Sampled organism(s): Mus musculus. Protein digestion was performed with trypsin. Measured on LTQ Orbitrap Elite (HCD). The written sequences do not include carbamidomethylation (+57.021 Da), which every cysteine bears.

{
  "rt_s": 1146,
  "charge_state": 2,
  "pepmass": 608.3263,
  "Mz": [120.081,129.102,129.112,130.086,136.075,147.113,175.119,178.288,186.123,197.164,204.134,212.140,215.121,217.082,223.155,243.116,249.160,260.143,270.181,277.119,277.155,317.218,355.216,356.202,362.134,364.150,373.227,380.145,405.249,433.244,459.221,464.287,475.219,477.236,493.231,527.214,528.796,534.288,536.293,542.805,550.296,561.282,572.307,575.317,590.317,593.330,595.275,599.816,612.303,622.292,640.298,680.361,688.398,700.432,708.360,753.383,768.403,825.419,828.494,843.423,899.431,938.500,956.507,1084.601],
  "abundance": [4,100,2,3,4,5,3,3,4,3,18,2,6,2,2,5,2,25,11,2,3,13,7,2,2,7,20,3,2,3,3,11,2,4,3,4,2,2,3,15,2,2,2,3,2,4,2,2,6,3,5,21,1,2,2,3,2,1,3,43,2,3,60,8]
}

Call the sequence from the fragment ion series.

A neutral mass of 1214.638 Da follows from the precursor at m/z 608.3263 with charge 2+.

y series read C-terminus first; origin at water plus a proton (19.018):
y1 147.113: +128.095 = K
y2 204.134: +57.021 = G
y3 317.218: +113.084 = L/I
y4 464.287: +147.069 = F
y5 593.330: +129.043 = E
y6 680.361: +87.031 = S
y7 843.423: +163.062 = Y
y8 956.507: +113.084 = L/I
y9 1084.601: +128.094 = K
Last y ion to whole peptide (MH+): 131.04 = M

Reading the b ions from the N-terminus, with a proton (1.007) as the start:
b2 260.143: +259.136 = possibly K + M
b3 373.227: +113.084 = L/I
b4 536.293: +163.066 = Y
b? 899.431: +363.138 = a gap of unknown composition
From the final b ion to the whole peptide (MH+ minus water): 298.20 = a gap of unknown composition

This spectrum was matched to MKLYSEFLGK, which has a computed mass of 1214.637 Da. The steps do not tell L from I, so the letters chosen there are not shown by the ladders.

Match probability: 99%
Peak annotations: immonium F at 120.08; y1-H2O at 129.10; y1-NH3 at 130.09; immonium Y at 136.08; y1 at 147.11; y2-H2O at 186.12; y2 at 204.13; int. SE at 217.08; b2-NH3 at 243.12; int. LY-CO at 249.16; b2 at 260.14; int. EF at 277.12; int. LY at 277.16; y3 at 317.22; b3-H2O at 355.22; b3-NH3 at 356.20; int. YSE-H2O at 362.13; int. SEF at 364.15; b3 at 373.23; int. YSE at 380.15; int. KLY at 405.25; y4 at 464.29; int. SEFL at 477.24; int. LYSE at 493.23; int. YSEF at 527.21; y9-NH3^2 at 534.29; b4 at 536.29; y9^2 at 542.81; y5-H2O at 575.32; y5 at 593.33; precursor-NH3^2 at 599.82; y6 at 680.36; y7-H2O at 825.42; y7 at 843.42; b7 at 899.43; y8-H2O at 938.50; y8 at 956.51; y9 at 1084.60